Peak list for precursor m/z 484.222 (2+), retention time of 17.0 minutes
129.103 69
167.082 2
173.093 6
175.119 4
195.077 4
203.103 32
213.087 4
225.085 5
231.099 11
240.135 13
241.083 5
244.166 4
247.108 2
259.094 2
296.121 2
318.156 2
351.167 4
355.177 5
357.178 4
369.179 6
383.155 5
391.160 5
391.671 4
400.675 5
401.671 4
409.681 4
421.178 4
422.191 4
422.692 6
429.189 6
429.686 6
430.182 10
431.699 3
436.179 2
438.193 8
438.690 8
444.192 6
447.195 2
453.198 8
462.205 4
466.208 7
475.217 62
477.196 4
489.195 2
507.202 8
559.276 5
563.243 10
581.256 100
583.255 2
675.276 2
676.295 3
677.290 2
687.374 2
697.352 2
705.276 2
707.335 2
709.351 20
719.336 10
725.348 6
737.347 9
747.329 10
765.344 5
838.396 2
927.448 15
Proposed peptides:
#1 EEKQM[Oxidation]MR: 55%
#2 EKEQMM[Oxidation]R: 10%
#3 EKEQM[Oxidation]MR: 5%
Peak assignments (top candidate):
175.12,y1
453.20,y3
581.26,y4
709.35,y5
355.18,y5²⁺
838.40,y6
259.09,b2
563.24,y4-H2O
241.08,b2-H2O
369.18,b3-H2O
231.10,a2
475.22,precursor-H2O²⁺

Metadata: Species sampled: Homo sapiens. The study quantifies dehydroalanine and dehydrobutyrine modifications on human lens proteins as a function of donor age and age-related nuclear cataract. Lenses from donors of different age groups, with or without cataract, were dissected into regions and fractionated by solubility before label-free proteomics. Recorded for this sample: material: lens fiber cells; extract: urea-insoluble fraction; lens region: outer nucleus. The proteins were cleaved with trypsin. Measured on Q Exactive (HCD).